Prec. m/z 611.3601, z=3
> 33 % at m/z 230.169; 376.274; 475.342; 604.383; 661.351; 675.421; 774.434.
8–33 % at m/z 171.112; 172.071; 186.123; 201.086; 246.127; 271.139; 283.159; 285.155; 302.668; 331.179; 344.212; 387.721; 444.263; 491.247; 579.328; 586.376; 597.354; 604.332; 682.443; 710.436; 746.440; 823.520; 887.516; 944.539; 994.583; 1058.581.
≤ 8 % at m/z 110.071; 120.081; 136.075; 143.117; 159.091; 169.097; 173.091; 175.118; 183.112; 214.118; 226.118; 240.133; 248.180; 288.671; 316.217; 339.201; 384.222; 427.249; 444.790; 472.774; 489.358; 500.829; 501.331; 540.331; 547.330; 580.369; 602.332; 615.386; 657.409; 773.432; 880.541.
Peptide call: (+229.16)-NM(+15.99)LGLLGNVAEVK(+229.16)
Probability: 99%
Other contenders: none
PTMs: a TMT 6/10/11-plex tag on the N-terminus, oxidation on M2 and a TMT 6/10/11-plex tag on K13
Elemental formula: C75[13C]8H144N18[15N]2O23S
Mass error: -3.2 ppm
Share of listed intensity explained: 79%
Bond coverage: 12 of 12
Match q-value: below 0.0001
Organism: Mus musculus
Measured neutral mass: 1831.058 Da
Stretches of unproven order: none
Peak annotations: int LG-CO (143.117), int LG (171.112), int GN (172.071), int AE-CO (173.091), int NV-CO (186.123), int AE (201.086), int NV (214.118), cleaved tag (230.169), int GNV (271.139), int LGN (285.155), a1 (316.217), b1 (344.212), y1 (376.274), int LGNV (384.222), b2-CH4SO (427.249), y2 (475.342), b2 (491.247), b3-CH4SO (540.331), y3-H2O (586.376), b4-CH4SO (597.354), b3 (604.332), y3 (604.383), y4-H2O (657.409), b4 (661.351), y4 (675.421), b5-CH4SO (710.436), a5 (746.440), b5 (774.434), b6-CH4SO (823.520), b7-CH4SO (880.541), b6 (887.516), b7 (944.539), b8-CH4SO (994.583), b8 (1058.581)

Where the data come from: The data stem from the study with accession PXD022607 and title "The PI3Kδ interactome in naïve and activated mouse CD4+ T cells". Organism(s): Mus musculus. The sample was digested using trypsin. For these measurements the instrument was Q Exactive Plus and fragmentation was done by HCD.